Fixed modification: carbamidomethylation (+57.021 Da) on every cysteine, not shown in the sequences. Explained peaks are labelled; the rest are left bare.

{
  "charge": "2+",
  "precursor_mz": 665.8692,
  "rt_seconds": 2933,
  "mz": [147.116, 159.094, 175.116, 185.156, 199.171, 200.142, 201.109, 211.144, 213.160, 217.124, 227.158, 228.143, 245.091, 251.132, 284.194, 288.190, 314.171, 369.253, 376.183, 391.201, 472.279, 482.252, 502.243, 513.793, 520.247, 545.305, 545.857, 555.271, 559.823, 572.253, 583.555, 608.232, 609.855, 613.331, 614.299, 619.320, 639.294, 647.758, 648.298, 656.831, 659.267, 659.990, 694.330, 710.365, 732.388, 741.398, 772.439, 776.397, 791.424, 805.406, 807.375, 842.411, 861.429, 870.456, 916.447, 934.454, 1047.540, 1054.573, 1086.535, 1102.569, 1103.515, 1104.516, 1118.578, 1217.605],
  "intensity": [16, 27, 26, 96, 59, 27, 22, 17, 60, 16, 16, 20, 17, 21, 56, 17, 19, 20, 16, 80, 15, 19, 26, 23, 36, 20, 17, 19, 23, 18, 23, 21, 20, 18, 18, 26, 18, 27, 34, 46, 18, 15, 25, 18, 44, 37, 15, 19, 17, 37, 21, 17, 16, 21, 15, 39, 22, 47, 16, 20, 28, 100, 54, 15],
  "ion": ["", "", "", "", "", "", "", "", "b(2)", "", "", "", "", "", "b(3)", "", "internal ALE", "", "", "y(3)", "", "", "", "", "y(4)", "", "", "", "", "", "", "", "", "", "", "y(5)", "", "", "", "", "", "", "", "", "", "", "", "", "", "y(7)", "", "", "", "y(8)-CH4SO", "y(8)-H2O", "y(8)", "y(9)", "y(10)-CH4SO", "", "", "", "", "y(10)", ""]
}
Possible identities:
1) LVALESVVEPM[Oxidation]K, probability 99%
PTMs: oxidation on M11
Matched intensity: 29%
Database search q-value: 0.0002
Precursor neutral mass: 1329.724 Da

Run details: Taxonomy: Toxoplasma gondii ME49. Sample conditions: extract: streptavidin enrichment of biotinylated proteins, in-gel tryptic digest. The protease here was trypsin.